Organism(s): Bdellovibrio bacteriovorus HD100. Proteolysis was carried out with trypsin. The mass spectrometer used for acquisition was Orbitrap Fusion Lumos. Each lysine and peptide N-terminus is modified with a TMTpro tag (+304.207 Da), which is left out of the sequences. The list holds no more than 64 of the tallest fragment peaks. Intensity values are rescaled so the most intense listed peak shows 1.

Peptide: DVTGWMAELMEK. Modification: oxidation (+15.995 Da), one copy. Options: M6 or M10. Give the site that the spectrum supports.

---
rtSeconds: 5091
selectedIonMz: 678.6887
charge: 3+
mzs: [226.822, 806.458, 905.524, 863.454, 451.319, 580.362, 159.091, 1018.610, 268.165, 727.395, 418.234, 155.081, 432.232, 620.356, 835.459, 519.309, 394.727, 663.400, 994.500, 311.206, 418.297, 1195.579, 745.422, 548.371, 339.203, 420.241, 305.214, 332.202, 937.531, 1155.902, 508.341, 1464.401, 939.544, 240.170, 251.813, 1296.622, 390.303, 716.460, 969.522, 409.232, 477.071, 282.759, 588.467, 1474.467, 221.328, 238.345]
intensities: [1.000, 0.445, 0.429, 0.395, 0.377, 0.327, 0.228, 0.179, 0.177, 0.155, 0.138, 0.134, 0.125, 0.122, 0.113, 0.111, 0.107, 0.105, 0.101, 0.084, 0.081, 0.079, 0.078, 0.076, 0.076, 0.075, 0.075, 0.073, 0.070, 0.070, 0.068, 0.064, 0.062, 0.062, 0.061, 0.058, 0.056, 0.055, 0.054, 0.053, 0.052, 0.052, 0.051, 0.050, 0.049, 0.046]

The modification sits at M10, so the peptide is DVTGWMAELM[+15.9949]EK. It is M10, and not M6, that fits y3+ at 727.395, y5+ at 969.522 and b6+ at 994.500.

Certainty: 99%
Matched peaks:
mz,ion
159.091,W immonium
305.214,cleaved tag
420.241,b1+
451.319,y1+
519.309,b2+
580.362,y2+
620.356,b3+
663.400,y3-CH4SO+
727.395,y3+
835.459,a5+
863.454,b5+
905.524,y5-CH4SO+
969.522,y5+
994.500,b6+